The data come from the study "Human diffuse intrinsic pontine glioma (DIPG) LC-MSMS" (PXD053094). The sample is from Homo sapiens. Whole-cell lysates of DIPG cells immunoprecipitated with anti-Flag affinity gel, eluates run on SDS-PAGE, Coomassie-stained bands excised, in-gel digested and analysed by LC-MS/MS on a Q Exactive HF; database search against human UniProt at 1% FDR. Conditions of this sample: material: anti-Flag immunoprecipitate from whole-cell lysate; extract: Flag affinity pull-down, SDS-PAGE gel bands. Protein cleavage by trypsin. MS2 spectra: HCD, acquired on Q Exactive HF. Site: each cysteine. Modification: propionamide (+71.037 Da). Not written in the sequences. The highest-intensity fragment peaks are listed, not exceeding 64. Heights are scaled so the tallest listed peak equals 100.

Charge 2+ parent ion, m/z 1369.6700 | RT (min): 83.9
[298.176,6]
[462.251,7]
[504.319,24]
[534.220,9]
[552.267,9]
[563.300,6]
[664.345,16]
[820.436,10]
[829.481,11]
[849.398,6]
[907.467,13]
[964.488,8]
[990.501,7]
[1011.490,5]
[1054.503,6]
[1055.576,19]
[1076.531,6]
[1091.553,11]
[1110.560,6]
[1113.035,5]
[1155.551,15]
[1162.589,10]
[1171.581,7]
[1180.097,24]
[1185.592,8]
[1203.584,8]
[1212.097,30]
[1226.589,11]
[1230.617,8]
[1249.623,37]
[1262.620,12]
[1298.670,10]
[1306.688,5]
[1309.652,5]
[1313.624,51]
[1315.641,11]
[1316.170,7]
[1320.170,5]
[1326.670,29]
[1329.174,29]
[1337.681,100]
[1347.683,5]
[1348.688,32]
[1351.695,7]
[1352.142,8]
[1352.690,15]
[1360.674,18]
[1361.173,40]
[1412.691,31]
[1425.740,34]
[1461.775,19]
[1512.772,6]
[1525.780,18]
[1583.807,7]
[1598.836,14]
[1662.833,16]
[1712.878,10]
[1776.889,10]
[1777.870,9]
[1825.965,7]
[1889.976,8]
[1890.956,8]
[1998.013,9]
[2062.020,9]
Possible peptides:
  LTTPTYGDLNHLVSATM(ox)SGVTTCLR (confidence 90%)
PTMs: oxidation on M17 | Molecular formula: C116H192N32O40S2 | Calculated mass: 2737.3415 Da | Order not fixed by the main ion series: L1-T2, P4-T5, G7-D8, G19-V20, C23-R25
Fragment ions: parent-CH4SO²⁺ 1337.681, y12 1313.624, parent-NH3²⁺ 1361.173, y12-CH4SO 1249.623, b13 1425.740, y13-CH4SO 1348.688, y13 1412.691, y22²⁺ 1212.097, b12 1326.670, y22-CH4SO²⁺ 1180.097, y14-CH4SO 1461.775, parent-H2O²⁺ 1360.674, y14 1525.780, y5 664.345, y15 1662.833, y10 1155.551, y15-CH4SO 1598.836, y8 907.467, y23²⁺ 1262.620, y10-CH4SO 1091.553, y11 1226.589, y11-CH4SO 1162.589, y16 1776.889, y16-CH4SO 1712.878, y7 820.436, a12 1298.670, y19 2062.020, y19-CH4SO 1998.013, internal PTYGD 534.220, y22-NH3²⁺ 1203.584, y23-CH4SO²⁺ 1230.617, y17 1889.976, b15 1583.807, y3 462.251, y17-CH4SO 1825.965, y9-CH4SO 990.501, y4 563.300, y9 1054.503, b8 849.398, b10 1076.531, b14 1512.772, b3-H2O 298.176, b12-NH3 1309.652, y20²⁺ 1113.035